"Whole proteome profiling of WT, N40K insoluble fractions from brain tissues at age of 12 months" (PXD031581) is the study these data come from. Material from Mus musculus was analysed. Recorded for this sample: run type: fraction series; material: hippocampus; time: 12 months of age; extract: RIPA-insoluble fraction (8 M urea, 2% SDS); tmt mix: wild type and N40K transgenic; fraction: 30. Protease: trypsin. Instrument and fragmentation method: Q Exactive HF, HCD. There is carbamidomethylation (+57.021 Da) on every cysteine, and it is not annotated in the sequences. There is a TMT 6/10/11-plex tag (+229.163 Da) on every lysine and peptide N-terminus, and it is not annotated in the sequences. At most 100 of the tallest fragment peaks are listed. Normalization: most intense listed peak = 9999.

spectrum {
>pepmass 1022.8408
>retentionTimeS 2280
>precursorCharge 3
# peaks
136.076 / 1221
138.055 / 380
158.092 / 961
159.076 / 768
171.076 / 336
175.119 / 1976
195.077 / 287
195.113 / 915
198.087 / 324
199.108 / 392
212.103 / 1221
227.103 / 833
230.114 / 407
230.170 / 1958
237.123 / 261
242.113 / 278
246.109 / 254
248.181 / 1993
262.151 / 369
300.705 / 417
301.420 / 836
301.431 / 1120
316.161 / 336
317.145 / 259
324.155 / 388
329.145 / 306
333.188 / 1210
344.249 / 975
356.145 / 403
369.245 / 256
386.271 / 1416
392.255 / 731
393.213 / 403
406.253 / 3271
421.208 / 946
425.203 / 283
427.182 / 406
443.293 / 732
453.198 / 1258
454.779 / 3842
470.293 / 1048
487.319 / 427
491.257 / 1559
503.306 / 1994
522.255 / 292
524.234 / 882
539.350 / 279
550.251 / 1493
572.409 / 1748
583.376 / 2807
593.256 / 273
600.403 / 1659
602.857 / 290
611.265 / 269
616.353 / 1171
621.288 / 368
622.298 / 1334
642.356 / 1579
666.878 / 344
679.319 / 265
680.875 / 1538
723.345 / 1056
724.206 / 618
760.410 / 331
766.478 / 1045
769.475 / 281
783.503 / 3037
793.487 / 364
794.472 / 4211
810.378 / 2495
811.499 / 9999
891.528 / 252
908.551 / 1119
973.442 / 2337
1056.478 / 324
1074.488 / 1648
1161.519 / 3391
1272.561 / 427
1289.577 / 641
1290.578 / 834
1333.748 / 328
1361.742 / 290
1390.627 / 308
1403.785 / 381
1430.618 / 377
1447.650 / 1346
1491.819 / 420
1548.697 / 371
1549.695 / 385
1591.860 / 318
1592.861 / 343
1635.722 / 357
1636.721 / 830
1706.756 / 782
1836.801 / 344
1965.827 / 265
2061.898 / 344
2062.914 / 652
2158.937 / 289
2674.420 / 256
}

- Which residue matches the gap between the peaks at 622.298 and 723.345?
  For a gap of 101.047, the match is threonine (T), with residue mass 101.048.

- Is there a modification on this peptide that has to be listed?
  No, nothing to report.

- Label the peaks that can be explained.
  175.119 y1, 262.151 y2, 333.188 y3, 491.257 y5, 622.298 y6, 723.345 y7, 810.378 y8, 973.442 y9, 1074.488 y10, 1161.519 y11, 1289.577 y12, 1390.627 y13, 1447.650 y14, 1548.697 y15, 1635.722 y16, 1706.756 y17, 2061.898 y20, 2158.937 y21, 386.271 b1, 487.319 b2, 600.403 b3, 300.705 b3 2+, 811.499 b5, 406.253 b5 2+, 908.551 b6, 454.779 b6 2+, 503.306 b7 2+, 616.353 b9 2+, 680.875 b10 2+, 158.092 y1-NH3, 316.161 y3-NH3, 1056.478 y10-H2O, 1272.561 y12-NH3, 1430.618 y14-NH3, 470.293 b2-NH3, 583.376 b3-NH3, 793.487 b5-H2O, 794.472 b5-NH3, 891.528 b6-NH3, 572.409 a3, 783.503 a5, 159.076 internal AS, 195.113 internal PP, 199.108 internal PE-CO, 212.103 internal PN, 227.103 internal PE, 230.114 internal TQ, 246.109 internal STG, 317.145 internal TQS, 324.155 internal PPE, 356.145 internal PEE, 421.208 internal PPPE, 427.182 internal PEEA, 453.198 internal PPEE, 524.234 internal PPEEA, 550.251 internal PPPEE, 611.265 internal PPEEAS, 621.288 internal PPPEEA, 136.076 imm. Y, 230.170 tag ion, 1290.578 y12 isotope, 1549.695 y15 isotope, 2062.914 y20 isotope

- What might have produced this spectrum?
    RTLPNPPPEEASTGTQSTYSTMGTASR - 99%

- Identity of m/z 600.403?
  m/z 600.403, ion b3, the first 3 residues (RTL), charge 1+.

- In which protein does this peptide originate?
  Protein piccolo (Pclo, Q9QYX7), residues 3650 to 3676.

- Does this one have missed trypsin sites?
  Count: 1. Location: after R1.

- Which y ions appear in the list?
  y1, y2, y3, y5, y6, y7, y8, y9, y10, y11, y12, y13, y14, y15, y16, y17, y20 and y21.